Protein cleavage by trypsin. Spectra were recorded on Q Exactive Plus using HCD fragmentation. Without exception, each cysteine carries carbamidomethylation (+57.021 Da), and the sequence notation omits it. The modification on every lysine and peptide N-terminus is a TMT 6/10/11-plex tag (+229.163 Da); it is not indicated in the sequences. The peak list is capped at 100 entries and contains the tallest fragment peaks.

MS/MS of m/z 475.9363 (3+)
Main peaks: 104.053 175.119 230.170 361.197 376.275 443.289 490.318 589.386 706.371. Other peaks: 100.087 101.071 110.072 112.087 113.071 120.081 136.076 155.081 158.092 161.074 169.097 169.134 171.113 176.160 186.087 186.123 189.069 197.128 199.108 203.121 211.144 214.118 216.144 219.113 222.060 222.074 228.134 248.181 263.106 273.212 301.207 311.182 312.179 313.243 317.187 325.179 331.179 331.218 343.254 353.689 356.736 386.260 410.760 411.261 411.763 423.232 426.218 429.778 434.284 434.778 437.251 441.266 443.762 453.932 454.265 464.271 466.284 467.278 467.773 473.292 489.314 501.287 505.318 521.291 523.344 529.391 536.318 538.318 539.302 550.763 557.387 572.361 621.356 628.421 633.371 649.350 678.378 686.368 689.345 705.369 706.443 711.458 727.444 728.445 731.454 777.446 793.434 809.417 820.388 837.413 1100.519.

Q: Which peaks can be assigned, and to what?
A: y1 at 376.275, y2 at 490.318, y3 at 589.386, y5 at 777.446, b1 at 301.207, b2 at 464.271, b3 at 521.291, b4 at 649.350, b5 at 706.371, b6 at 837.413, y2-NH3 at 473.292, y3-NH3 at 572.361, b5-NH3 at 689.345, b6-NH3 at 820.388, a1 at 273.212, a4 at 621.356, a5 at 678.378, a6 at 809.417, immonium Q at 101.071, immonium M at 104.053, immonium Y at 136.076, tag ion at 230.170

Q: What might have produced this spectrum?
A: AYGQGMVNK, 0.99

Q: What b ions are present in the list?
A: b1, b2, b3, b4, b5 and b6.

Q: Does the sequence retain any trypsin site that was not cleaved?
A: No missed cleavages.

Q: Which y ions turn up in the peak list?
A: y1, y2, y3 and y5.